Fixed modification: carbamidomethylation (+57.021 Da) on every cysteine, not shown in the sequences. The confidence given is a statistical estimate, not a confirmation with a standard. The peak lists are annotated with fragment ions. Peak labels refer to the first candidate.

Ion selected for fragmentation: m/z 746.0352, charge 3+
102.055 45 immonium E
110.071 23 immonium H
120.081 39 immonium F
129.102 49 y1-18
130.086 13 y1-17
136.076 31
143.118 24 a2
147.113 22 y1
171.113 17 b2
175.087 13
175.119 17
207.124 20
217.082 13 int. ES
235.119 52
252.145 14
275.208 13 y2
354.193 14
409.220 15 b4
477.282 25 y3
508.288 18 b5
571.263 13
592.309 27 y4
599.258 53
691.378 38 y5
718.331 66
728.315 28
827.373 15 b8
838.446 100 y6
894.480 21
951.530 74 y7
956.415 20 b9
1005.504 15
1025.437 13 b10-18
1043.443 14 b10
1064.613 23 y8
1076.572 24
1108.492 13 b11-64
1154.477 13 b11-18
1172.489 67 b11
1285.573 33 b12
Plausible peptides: {"AVTHVGM(+15.99)DESEIIFVDW(+15.99)KK": "likely, 75%"}
Measured neutral mass: 2235.084 Da

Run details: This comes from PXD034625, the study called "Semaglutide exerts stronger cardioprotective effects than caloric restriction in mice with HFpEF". Source species: Mus musculus. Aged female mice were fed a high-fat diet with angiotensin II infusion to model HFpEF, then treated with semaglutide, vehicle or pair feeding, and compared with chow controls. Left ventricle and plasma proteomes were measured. The sample: material: blood plasma. Protein digestion was performed with trypsin. Peptides were fragmented with HCD.